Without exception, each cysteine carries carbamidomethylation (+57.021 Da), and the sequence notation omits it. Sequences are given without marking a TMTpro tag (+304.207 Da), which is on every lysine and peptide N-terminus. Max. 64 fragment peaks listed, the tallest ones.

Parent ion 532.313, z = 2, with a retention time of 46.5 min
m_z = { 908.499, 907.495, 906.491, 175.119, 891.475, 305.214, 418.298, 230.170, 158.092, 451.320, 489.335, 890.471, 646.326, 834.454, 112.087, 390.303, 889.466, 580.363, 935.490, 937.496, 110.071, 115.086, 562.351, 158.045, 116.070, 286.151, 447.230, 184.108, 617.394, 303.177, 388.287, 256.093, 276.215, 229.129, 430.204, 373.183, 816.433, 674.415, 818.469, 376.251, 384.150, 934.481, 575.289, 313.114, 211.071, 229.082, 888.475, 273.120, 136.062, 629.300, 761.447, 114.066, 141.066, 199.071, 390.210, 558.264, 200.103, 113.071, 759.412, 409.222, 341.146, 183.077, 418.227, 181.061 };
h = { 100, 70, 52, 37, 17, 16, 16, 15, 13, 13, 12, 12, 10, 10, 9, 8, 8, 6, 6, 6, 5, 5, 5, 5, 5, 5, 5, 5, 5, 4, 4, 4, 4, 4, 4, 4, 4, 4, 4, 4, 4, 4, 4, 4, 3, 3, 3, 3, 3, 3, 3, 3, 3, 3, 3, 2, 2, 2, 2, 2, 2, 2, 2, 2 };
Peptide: LAQGSGAR
P(correct): 0.99
Mods: only the fixed ones
Formula: C38[13C]7H79N13[15N]2O14
Matched intensity: 30%
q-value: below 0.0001
Protein: Signal peptide peptidase-like 2B (SPPL2B, Q8TCT7)
Taxon: Homo sapiens
Ions assigned:
| m/z | ion |
|---|---|
| 112.087 | imm(R-NH3) |
| 158.092 | y1-NH3 |
| 175.119 | y1 |
| 229.129 | y2-NH3 |
| 273.120 | int QGS |
| 286.151 | y3-NH3 |
| 303.177 | y3 |
| 305.214 | tag ion |
| 373.183 | y4-NH3 |
| 390.210 | y4 |
| 390.303 | a1 |
| 418.298 | b1 |
| 430.204 | y5-NH3 |
| 447.230 | y5 |
| 489.335 | b2 |
| 558.264 | y6-NH3 |
| 575.289 | y6 |
| 617.394 | b3 |
| 629.300 | y7-NH3 |
| 646.326 | y7 |
| 674.415 | b4 |
| 761.447 | b5 |
| 818.469 | b6 |

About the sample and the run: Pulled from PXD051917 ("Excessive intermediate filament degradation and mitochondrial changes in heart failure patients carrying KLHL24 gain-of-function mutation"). The sample was prepared from Homo sapiens. Proteolysis: trypsin. Fragmentation by HCD; spectra measured on Orbitrap Exploris 480.